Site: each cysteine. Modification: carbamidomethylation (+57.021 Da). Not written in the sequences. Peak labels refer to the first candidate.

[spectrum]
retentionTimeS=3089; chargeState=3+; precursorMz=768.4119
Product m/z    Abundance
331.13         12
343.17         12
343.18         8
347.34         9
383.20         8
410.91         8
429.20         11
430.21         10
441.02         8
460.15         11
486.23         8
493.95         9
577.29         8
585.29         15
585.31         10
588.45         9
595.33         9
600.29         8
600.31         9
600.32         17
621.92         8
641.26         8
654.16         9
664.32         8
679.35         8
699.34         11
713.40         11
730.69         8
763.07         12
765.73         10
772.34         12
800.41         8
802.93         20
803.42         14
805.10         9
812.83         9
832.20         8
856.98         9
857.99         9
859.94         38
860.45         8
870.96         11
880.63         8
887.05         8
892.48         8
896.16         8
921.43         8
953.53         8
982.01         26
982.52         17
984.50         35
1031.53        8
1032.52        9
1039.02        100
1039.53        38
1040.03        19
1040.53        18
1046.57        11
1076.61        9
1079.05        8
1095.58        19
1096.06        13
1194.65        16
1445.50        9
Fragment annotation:
- 984.50: y8
- 1194.65: y10 +PL
- 802.93: y14^2
- 859.94: y15^2 +N
- 982.01: y18^2 +SGV
- 1039.02: y19^2 +D
- 1095.58: y20^2 +L
- 429.20: b4
- 486.23: b5 +G
- 585.29: b6 +V
- 699.34: b7 +N
- 1079.05: b20^2
Putative peptide: LLDSGVNPAELPLPHDFILDK
Est. probability: 0.99
Next best: n/a
Modified residues: none | Elemental formula: C106H167N25O32 | Precursor error: -3.0 ppm | Explained intensity: 36% | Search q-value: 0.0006 | Protein match: Photosystem I P700 chlorophyll a apoprotein A1 (psaA, P19430) | Residues: 227-247 | Neutral mass: 2302.214 Da

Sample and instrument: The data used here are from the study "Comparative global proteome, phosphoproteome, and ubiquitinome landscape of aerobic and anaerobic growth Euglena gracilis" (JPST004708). Biological source: Euglena gracilis. Conditions of this sample: strain: NIES-48; material: cells; treatment: anaerobic (sealed, dark, no shaking, 2 days); medium: nitrogen-free modified Cramer-Myers medium pH 3.5; extract: K-epsilon-GG ubiquitin remnant peptide enrichment; method: timsTOF HT, 60 min gradient, DDA. Digestion protease: trypsin. Low-resolution MS/MS; allow 0.5 m/z on fragment masses.